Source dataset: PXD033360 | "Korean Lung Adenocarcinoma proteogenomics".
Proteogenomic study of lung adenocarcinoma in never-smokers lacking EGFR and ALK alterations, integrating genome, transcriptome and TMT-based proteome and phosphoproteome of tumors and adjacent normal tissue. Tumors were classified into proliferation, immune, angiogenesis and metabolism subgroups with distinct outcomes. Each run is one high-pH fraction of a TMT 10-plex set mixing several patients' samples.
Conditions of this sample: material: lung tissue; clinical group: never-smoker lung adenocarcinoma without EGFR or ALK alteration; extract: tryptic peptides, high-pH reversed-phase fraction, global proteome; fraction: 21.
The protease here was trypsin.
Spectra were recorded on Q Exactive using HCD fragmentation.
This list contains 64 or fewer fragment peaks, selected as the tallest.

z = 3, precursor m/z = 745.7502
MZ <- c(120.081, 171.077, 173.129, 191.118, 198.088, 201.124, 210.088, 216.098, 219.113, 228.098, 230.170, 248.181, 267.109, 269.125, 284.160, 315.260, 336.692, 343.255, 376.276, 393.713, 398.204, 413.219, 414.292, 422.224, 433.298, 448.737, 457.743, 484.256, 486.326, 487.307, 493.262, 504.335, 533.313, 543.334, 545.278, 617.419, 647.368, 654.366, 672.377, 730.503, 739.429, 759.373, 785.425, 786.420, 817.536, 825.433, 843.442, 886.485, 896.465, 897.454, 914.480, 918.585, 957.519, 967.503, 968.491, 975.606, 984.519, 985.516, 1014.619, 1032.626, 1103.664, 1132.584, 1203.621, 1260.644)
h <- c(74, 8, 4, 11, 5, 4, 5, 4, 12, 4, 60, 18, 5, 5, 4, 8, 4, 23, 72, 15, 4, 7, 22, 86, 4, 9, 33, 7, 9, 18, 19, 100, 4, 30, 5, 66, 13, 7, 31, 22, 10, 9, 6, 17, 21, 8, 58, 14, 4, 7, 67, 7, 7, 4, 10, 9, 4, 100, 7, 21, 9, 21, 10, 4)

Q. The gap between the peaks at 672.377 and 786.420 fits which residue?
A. Difference 114.043, in line with asparagine (N) (residue mass 114.043).

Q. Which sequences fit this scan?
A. {"[TMT6plex]-IAEENGAAFAGGTSLIQK[TMT6plex]": 0.99}

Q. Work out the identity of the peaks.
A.
* 120.081 = F immonium
* 173.129 = int. SL-CO
* 191.118 = int. AF-CO
* 198.088 = int. GGT-H2O
* 201.124 = int. SL
* 216.098 = int. GGT
* 219.113 = int. AF
* 230.170 = tag ion
* 315.260 = a1
* 343.255 = b1
* 376.276 = y1
* 414.292 = b2
* 486.326 = y2-H2O
* 487.307 = y2-NH3
* 504.335 = y2
* 543.334 = b3
* 617.419 = y3
* 654.366 = b4-H2O
* 672.377 = b4
* 730.503 = y4
* 786.420 = b5
* 817.536 = y5
* 825.433 = b6-H2O
* 843.442 = b6
* 886.485 = a7
* 896.465 = b7-H2O
* 897.454 = b7-NH3
* 914.480 = b7
* 918.585 = y6
* 957.519 = a8
* 967.503 = b8-H2O
* 968.491 = b8-NH3
* 975.606 = y7
* 985.516 = b8
* 1014.619 = y8-H2O
* 1032.626 = y8
* 1103.664 = y9
* 1132.584 = b9
* 1203.621 = b10
* 1260.644 = b11

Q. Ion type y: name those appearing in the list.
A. y1, y2, y3, y4, y5, y6, y7, y8 and y9.

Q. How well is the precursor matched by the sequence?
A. The deviation from the calculated m/z of 745.7510 is -1.1 ppm.